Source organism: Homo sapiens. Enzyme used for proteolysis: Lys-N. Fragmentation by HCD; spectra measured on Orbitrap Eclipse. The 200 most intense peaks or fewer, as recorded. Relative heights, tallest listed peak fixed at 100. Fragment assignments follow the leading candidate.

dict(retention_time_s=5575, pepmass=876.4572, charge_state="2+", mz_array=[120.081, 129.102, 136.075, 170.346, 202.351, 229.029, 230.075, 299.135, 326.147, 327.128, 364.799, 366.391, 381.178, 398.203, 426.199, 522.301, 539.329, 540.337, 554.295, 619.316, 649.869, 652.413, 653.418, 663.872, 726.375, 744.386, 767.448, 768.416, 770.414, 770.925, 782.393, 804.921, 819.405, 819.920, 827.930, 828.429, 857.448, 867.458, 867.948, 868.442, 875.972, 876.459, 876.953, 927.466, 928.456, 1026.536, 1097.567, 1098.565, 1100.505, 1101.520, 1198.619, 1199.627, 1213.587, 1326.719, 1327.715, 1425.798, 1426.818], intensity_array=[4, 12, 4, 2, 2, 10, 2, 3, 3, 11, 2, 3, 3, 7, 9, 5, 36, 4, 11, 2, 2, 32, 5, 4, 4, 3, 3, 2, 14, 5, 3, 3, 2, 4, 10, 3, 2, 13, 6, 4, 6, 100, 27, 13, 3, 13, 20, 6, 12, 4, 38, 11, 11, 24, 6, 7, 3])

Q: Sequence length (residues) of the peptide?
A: It contains 16 residues.

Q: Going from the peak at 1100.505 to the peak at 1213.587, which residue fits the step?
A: It works out to 113.082, which fits leucine or isoleucine (L/I) (residue mass 113.084).

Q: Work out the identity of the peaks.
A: 539.329 -> y5, 652.413 -> y6, 767.448 -> y7, 927.466 -> y8, 1026.536 -> y9, 1097.567 -> y10, 1198.619 -> y11, 1326.719 -> y12, 663.872 -> y12++, 1425.798 -> y13, 770.414 -> y14++, 827.930 -> y15++, 327.128 -> b3, 426.199 -> b4, 554.295 -> b5, 726.375 -> b7, 1100.505 -> b10, 1213.587 -> b11, 782.393 -> b14++, 522.301 -> y5-NH3, 819.405 -> y15-NH3++, 299.135 -> a3, 398.203 -> a4, 867.458 -> precursor-H2O++, 867.948 -> precursor-NH3++, 876.459 -> precursor++, 230.075 -> int DN, 540.337 -> y5 13C, 653.418 -> y6 13C, 828.429 -> y15++ 13C, 868.442 -> precursor-NH3++ 13C, 876.953 -> precursor++ 13C, 1098.565 -> y10 13C, 1199.627 -> y11 13C, 1327.715 -> y12 13C

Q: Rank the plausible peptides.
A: PDNVKTAVC[Carbamidomethyl]DIPPRGL (high)

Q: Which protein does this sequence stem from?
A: Tubulin beta 8B (TUBB8B, A6NNZ2), residues 346 to 361.

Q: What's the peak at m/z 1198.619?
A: The peak at m/z 1198.619 is assigned to y11, which represents the last 11 residues (TAVCDIPPRGL), charge 1+.